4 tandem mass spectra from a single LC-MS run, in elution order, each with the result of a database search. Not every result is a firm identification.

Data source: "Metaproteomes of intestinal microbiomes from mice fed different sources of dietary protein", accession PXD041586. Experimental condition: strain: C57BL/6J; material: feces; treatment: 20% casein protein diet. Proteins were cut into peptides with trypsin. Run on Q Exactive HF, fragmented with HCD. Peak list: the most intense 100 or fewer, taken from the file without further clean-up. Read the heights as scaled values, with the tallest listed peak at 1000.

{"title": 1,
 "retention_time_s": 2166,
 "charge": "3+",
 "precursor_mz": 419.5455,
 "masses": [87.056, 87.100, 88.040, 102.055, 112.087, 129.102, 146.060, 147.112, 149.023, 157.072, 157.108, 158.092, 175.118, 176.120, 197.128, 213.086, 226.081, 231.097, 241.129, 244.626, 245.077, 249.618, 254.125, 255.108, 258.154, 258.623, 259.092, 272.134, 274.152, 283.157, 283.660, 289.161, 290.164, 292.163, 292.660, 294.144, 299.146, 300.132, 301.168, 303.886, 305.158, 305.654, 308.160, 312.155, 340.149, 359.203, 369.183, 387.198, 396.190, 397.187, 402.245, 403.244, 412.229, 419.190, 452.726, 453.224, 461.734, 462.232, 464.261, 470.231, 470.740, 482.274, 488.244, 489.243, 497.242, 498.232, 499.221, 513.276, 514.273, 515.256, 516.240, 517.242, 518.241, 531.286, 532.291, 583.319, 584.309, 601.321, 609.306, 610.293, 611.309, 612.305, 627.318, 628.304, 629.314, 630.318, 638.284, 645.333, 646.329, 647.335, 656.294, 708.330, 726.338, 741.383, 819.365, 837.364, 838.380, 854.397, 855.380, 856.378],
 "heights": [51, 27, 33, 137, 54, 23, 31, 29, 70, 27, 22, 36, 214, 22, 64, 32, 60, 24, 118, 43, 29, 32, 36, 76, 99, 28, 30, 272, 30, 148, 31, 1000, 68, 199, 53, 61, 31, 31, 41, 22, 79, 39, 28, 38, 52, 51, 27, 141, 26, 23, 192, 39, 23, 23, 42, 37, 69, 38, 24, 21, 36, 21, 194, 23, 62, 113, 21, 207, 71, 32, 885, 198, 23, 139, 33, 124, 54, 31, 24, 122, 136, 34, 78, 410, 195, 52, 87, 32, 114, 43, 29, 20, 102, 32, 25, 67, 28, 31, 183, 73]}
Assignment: no confident match
Neutral mass: 1255.615 Da

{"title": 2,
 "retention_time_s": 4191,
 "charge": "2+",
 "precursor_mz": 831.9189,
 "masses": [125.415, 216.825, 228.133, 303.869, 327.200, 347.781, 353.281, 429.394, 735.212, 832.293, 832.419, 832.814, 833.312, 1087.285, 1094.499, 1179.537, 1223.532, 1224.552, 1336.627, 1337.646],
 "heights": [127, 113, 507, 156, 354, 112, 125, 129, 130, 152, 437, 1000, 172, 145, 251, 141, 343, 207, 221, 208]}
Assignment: INVLEGNEQFVDSAK (0.90)
Monoisotopic mass: 1661.8261 Da
Share of listed intensity explained: 27%
Cleavages seen: 3 of 14
Neutral mass: 1661.823 Da
Order taken from the database: I1-N2, L4-E5, G6-K15
Assigned peaks: 228.13 -> b2, 327.20 -> b3, 1094.50 -> y10, 1336.63 -> y12

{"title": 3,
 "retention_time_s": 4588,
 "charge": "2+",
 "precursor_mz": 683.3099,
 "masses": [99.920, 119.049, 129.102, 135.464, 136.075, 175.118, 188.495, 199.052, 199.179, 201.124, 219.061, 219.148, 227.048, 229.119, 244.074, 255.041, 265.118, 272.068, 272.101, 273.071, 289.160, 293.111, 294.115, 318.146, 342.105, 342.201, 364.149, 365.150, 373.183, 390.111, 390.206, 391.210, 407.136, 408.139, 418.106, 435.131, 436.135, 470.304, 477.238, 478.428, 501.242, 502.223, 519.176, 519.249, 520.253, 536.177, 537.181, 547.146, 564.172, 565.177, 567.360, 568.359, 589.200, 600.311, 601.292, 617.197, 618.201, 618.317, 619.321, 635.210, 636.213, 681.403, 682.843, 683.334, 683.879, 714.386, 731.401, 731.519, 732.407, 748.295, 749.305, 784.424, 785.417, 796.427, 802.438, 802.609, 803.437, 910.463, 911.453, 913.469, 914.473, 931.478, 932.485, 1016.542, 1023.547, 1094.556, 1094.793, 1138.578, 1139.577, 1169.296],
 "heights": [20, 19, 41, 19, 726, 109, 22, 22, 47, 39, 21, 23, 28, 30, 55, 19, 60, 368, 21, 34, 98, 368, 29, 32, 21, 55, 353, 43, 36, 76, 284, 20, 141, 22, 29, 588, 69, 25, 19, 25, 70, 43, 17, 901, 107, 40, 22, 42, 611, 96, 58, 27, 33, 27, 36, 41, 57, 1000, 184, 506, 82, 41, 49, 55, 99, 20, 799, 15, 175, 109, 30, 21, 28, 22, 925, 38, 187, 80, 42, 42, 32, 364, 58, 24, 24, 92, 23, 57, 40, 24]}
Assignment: C[Carbamidomethyl]Q[Ammonia-loss]YEALVETNR (0.75); alternatively something unlisted (0.25)
Neutral mass: 1364.605 Da
Assigned peaks: 136.08 -> imm(Y), 175.12 -> y1, 201.12 -> int(VE-CO), 229.12 -> int(VE), 244.07 -> a2, 255.04 -> b2-NH3, 265.12 -> int(YE-CO), 272.07 -> b2, 273.07 -> b2 13C, 289.16 -> y2, 293.11 -> int(YE), 294.12 -> int(YE) 13C, 342.20 -> int(LVE), 364.15 -> int(YEA), 365.15 -> int(YEA) 13C, 373.18 -> y3-NH3, 390.21 -> y3, 391.21 -> y3 13C, 407.14 -> a3, 408.14 -> a3 13C, 418.11 -> b3-NH3, 435.13 -> b3, 436.14 -> b3 13C, 501.24 -> y4-H2O, 502.22 -> y4-NH3, 519.25 -> y4, 520.25 -> y4 13C, 536.18 -> a4, 537.18 -> a4 13C, 547.15 -> b4-NH3, 564.17 -> b4, 565.18 -> b4 13C, 600.31 -> y5-H2O, 601.29 -> y5-NH3, 617.20 -> b5-H2O, 618.32 -> y5, 619.32 -> y5 13C, 635.21 -> b5, 636.21 -> b5 13C, 731.40 -> y6, 732.41 -> y6 13C, 748.30 -> b6, 749.31 -> b6 13C, 784.42 -> y7-H2O, 785.42 -> y7-NH3, 802.44 -> y7, 803.44 -> y7 13C, 913.47 -> y8-H2O, 914.47 -> y8-H2O 13C, 931.48 -> y8, 932.49 -> y8 13C

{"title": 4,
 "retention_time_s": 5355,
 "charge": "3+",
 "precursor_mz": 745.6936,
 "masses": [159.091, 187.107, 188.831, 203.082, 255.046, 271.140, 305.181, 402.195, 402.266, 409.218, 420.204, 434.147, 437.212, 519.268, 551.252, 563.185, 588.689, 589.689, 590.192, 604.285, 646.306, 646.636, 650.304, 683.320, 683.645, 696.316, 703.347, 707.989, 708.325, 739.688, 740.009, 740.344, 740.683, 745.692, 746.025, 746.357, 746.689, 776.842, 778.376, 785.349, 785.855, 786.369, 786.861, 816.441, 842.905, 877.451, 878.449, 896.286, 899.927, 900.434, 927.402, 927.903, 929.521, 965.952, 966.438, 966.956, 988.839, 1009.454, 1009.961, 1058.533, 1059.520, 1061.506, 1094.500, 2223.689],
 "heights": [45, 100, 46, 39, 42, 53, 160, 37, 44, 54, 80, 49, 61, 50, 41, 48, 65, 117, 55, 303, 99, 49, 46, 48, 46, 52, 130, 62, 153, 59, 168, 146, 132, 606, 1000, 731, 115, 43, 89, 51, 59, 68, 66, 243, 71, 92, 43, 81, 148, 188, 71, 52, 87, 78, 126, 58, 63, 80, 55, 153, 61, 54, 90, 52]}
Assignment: LGEHNINVLEGNEQFVDSAK, carrying a sodium ion in place of a proton (+21.982 Da) at an undetermined site (0.90)
Neutral mass: 2234.059 Da
Assigned peaks: 305.18 -> y3, 402.20 -> y4-H2O, 409.22 -> a4, 420.20 -> y4, 437.21 -> b4, 519.27 -> y5, 551.25 -> b5, 707.99 -> y19(3+), 708.33 -> y19(3+) 13C, 739.69 -> parent-H2O(3+), 740.01 -> parent-NH3(3+), 740.34 -> parent-NH3(3+) 13C, 740.68 -> parent-NH3(3+) 13C2, 745.69 -> parent(3+), 746.03 -> parent(3+) 13C, 746.36 -> parent(3+) 13C2, 746.69 -> parent(3+) 13C3, 776.84 -> b14-NH3(2+), 778.38 -> b7, 785.35 -> b14(2+), 785.86 -> b14(2+) 13C, 786.37 -> y14(2+), 842.91 -> y15(2+), 877.45 -> b8, 878.45 -> b8 13C, 899.93 -> y16(2+), 900.43 -> y16(2+) 13C, 965.95 -> b17(2+), 1009.45 -> b18(2+), 1009.96 -> b18(2+) 13C, 1061.51 -> y19(2+), 1094.50 -> y10